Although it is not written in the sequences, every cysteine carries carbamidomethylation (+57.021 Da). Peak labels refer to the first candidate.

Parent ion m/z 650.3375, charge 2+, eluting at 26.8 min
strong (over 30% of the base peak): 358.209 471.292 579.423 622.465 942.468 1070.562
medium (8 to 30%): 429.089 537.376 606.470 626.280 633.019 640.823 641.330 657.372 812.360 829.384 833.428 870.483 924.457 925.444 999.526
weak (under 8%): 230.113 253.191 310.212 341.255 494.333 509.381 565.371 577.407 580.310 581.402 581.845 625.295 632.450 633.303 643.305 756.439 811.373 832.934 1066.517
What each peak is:
358.209  y3 +PNK
471.292  y4 +L
657.372  y5 +W
756.439  y6 +V
870.483  y7 +N
999.526  y8 +E
1070.562  y9 +A
230.113  b2 +TQ
643.305  b6
829.384  b7 +W
942.468  b8 +L
625.295  b6-H2O
626.280  b6-NH3
811.373  b7-H2O
812.360  b7-NH3
924.457  b8-H2O
925.444  b8-NH3
641.330  precursor-H2O^2+
Top candidate: TQAENVWLPNK
Probability correct: 98%
Other contenders: n/a
PTMs: none
Formula: C58H90N16O18
Monoisotopic mass: 1298.6619 Da
Error: -1.1 ppm
Backbone bonds with an ion: 7 of 10
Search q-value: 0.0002
Termini: one end was not made by the enzyme
Order taken from the database: T1-Q2, P9-K11

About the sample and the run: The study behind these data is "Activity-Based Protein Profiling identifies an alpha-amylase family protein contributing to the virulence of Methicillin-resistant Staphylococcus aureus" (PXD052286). The sample was taken from Staphylococcus aureus. The sample: strain: USA300 JE2; material: cells; medium: tryptic soy agar with 100 mM MgCl2; time: 24 h growth; extract: streptavidin enrichment of probe-labelled proteins. The sample was digested using trypsin. Acquisition: CID on LTQ Orbitrap.